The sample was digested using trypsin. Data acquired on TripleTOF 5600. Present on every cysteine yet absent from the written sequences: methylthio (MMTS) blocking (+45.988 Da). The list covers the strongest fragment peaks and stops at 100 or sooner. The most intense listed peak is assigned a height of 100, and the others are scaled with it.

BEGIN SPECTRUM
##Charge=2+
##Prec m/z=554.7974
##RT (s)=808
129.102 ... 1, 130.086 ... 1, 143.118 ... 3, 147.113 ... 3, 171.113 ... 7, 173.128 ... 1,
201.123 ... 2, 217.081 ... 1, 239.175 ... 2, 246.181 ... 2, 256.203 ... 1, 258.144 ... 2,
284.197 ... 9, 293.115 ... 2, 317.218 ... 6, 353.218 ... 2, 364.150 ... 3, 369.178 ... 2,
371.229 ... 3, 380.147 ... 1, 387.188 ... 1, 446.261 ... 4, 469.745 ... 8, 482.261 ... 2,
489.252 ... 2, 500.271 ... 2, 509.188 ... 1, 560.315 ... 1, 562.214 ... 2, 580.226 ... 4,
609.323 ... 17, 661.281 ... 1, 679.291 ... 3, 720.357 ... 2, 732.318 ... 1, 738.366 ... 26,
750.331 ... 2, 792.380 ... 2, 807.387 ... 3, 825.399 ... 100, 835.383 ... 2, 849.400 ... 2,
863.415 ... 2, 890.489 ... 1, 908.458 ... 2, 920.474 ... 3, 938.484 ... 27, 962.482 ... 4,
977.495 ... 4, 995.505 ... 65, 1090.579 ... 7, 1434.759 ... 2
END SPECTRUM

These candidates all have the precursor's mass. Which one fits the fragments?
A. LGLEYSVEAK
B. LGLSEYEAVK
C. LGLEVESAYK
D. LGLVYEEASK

(B)
Matched ions (b and y): 9 for A, 17 for B, 8 for C and 8 for D.

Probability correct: 99%
Ions assigned: 147.113 [y1] | 246.181 [y2] | 317.218 [y3] | 446.261 [y4] | 609.323 [y5] | 738.366 [y6] | 825.399 [y7] | 938.484 [y8] | 469.745 [y8^2+] | 995.505 [y9] | 171.113 [b2] | 284.197 [b3] | 371.229 [b4] | 500.271 [b5] | 792.380 [b7] | 863.415 [b8] | 962.482 [b9] | 129.102 [y1-H2O] | 130.086 [y1-NH3] | 720.357 [y6-H2O] | 807.387 [y7-H2O] | 920.474 [y8-H2O] | 977.495 [y9-H2O] | 489.252 [y9-H2O^2+] | 353.218 [b4-H2O] | 482.261 [b5-H2O] | 143.118 [a2] | 256.203 [a3] | 173.128 [int LS-CO] | 201.123 [int LS] | 217.081 [int SE] | 258.144 [int GLS] | 293.115 [int EY] | 364.150 [int YEA] | 380.147 [int SEY] | 387.188 [int GLSE] | 509.188 [int SEYE]